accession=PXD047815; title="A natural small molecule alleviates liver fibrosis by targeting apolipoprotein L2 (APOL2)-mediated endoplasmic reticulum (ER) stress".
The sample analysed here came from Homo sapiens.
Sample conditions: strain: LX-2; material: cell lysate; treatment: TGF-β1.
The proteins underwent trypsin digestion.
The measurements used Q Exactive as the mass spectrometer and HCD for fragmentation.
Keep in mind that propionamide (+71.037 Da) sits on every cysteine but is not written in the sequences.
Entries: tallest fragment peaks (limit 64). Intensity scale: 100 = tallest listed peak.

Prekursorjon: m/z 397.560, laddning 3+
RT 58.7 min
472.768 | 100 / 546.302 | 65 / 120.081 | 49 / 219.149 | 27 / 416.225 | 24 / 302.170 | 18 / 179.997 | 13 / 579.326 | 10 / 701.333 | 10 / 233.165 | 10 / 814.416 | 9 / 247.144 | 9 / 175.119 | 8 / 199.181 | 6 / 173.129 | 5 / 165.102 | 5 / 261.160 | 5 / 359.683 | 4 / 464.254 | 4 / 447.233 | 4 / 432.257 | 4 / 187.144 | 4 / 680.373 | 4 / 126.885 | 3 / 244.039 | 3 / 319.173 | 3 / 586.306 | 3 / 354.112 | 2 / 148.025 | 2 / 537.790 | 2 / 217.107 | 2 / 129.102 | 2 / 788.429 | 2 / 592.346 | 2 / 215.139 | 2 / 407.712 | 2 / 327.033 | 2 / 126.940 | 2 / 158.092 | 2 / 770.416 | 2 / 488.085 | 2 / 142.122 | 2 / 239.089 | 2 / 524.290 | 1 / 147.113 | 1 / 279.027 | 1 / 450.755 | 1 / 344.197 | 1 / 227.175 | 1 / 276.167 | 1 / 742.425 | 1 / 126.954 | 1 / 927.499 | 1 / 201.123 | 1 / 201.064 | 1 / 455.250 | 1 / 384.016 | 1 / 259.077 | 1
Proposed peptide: VFLLDRGNTR
Estimated probability: 0.99
Mods: none; Formula: C52H87N17O15; Matched intensity: 79%; Bond coverage: 8 of 9; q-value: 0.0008; Protein: Bcl-2-associated transcription factor 1 (BCLAF1, Q9NYF8); Residues: 347-356; Order taken from the database: G7-N8
Ion assignments:
120.081 → Imm-F
158.092 → y1-NH3+
175.119 → y1+
199.181 → internal LL-CO
219.149 → a2+
227.175 → internal LL
233.165 → internal FL-CO
247.144 → b2+
261.160 → internal FL
276.167 → y2+
302.170 → y5++
359.683 → y6++
407.712 → y7-NH3++
416.225 → y7++
447.233 → y4+
464.254 → y8-NH3++
472.768 → y8++
537.790 → y9-NH3++
546.302 → y9++
586.306 → y5-NH3+
701.333 → y6-NH3+
814.416 → y7-NH3+
927.499 → y8-NH3+